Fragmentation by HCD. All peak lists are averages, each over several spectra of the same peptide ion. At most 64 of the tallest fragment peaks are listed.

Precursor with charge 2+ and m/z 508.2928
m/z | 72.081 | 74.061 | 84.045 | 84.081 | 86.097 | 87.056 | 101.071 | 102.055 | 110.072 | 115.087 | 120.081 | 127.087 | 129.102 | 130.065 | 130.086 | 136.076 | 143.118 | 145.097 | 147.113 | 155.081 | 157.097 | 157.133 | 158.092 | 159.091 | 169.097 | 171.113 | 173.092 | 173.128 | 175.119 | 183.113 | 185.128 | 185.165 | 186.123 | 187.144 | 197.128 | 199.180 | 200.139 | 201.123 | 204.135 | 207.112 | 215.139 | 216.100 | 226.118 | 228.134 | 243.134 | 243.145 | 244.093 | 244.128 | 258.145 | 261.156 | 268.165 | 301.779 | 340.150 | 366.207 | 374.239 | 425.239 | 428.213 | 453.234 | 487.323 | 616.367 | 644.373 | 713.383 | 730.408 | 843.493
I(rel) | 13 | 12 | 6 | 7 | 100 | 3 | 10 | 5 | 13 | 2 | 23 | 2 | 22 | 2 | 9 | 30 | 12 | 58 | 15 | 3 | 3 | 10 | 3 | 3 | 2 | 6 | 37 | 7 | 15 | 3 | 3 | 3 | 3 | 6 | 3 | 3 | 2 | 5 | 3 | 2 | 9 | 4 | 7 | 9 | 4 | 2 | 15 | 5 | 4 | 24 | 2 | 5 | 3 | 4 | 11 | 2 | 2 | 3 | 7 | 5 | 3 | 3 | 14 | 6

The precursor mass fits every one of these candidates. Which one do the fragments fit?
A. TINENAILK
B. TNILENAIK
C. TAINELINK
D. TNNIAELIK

C fits best.

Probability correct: 0.99
Fragment ions:
74.06 → a1
84.05 → immonium E-18
84.08 → immonium K-17
86.10 → immonium L/I
87.06 → immonium N
102.06 → immonium E
129.10 → y1-18
130.09 → y1-17
145.10 → a2
147.11 → y1
155.08 → b2-18
157.13 → int(AI-28)
173.09 → b2
185.13 → int(AI)
200.14 → int(IN-28)
215.14 → int(EL-28)
216.10 → int(NE-28)
228.13 → int(IN)
243.13 → int(EL)
243.15 → y2-18
244.09 → int(NE)
244.13 → y2-17
261.16 → y2
268.17 → b3-18
374.24 → y3
428.21 → int(AINE)
487.32 → y4
616.37 → y5
713.38 → y6-17
730.41 → y6
843.49 → y7